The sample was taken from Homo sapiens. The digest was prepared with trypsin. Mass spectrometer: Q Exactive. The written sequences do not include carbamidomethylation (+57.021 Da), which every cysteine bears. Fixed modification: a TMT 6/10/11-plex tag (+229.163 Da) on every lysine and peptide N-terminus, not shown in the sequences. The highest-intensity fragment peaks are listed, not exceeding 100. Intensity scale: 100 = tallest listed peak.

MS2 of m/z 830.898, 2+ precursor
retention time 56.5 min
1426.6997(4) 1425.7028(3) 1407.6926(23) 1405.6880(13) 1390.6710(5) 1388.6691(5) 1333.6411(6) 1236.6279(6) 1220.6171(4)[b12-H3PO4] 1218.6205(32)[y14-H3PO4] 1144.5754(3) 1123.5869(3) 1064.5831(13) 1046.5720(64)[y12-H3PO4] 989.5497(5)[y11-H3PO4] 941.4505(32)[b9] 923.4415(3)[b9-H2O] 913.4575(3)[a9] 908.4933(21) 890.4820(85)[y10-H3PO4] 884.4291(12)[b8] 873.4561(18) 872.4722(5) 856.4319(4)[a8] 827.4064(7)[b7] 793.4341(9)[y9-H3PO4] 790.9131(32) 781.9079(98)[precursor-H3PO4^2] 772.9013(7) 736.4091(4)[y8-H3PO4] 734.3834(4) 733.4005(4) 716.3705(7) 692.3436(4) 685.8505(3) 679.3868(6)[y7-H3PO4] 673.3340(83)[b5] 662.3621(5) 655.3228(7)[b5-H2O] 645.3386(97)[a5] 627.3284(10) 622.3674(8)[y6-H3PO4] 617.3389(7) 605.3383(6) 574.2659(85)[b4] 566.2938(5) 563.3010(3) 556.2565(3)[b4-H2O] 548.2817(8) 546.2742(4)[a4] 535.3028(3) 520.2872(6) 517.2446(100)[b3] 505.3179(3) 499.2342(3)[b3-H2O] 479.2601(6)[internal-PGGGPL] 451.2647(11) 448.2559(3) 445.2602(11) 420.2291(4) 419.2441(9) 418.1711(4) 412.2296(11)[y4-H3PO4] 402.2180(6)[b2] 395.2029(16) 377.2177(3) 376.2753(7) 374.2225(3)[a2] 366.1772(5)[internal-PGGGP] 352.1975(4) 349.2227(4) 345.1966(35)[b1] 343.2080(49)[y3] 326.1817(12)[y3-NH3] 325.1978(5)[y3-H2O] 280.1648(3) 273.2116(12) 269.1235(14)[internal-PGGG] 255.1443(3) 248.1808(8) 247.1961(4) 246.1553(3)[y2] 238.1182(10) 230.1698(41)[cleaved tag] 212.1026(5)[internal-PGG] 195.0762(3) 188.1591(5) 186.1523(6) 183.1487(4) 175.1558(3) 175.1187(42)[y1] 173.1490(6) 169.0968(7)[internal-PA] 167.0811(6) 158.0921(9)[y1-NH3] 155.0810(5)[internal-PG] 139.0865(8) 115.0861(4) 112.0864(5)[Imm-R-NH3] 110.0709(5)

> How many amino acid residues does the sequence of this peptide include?
Length: 15 residues.

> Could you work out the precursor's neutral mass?
The calculation (m/z − 1.00728) × 2 returns 1659.781 Da.

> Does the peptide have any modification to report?
Yes. What should be reported: phosphorylation on S12.

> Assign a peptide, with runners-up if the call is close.
DGDGVPGGGPLS[Phospho]PAR, 0.99

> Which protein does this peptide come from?
Rho guanine nucleotide exchange factor 1 (ARHGEF1, Q92888), residues 852 to 866.

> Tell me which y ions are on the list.
y1, y2 and y3.

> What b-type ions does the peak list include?
b1, b2, b3, b4, b5, b7, b8 and b9.

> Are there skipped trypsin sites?
No missed sites.